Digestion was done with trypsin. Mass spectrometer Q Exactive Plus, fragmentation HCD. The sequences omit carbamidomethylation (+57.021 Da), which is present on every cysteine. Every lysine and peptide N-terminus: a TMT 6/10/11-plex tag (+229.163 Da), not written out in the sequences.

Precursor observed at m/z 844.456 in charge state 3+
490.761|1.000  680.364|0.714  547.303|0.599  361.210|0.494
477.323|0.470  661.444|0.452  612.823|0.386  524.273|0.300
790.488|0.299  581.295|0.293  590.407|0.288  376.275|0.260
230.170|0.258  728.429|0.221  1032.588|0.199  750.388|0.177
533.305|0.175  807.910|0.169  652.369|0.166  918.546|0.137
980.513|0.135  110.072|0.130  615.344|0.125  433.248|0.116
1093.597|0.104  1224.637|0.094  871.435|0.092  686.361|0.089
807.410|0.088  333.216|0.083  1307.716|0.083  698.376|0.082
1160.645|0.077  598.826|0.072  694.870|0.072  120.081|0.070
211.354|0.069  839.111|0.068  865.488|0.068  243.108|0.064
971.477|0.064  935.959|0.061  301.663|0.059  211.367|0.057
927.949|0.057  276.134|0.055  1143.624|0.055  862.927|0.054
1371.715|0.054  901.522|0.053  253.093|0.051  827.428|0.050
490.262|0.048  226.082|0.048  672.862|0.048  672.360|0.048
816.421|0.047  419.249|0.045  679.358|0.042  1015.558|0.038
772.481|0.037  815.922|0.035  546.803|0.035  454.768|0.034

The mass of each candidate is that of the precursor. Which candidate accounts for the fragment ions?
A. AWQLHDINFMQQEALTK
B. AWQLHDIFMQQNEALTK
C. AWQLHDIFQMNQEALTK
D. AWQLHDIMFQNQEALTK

Which one? D, AWQLHDIMFQNQEALTK.

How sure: 0.99
Interpreted peaks:
- imm. H, 110.07
- imm. F, 120.08
- whole tag, 230.17
- internal-QN, 243.11
- internal-HD, 253.09
- internal-FQ, 276.13
- y1, 376.28
- b5++, 433.25
- y2, 477.32
- b6++, 490.76
- b7++, 547.30
- y3, 590.41
- b8++, 612.82
- b3, 615.34
- y4, 661.44
- b9++, 686.36
- b4, 728.43
- b10++, 750.39
- y5-H2O, 772.48
- y5, 790.49
- b11++, 807.41
- b11++ isotope, 807.91
- b12-NH3++, 862.93
- b5, 865.49
- b12++, 871.44
- y6-NH3, 901.52
- y6, 918.55
- b13++, 935.96
- b14++, 971.48
- b6, 980.51
- y7-NH3, 1015.56
- y7, 1032.59
- b7, 1093.60
- y8-NH3, 1143.62
- y8, 1160.65
- b8, 1224.64
- y9, 1307.72
- b9, 1371.72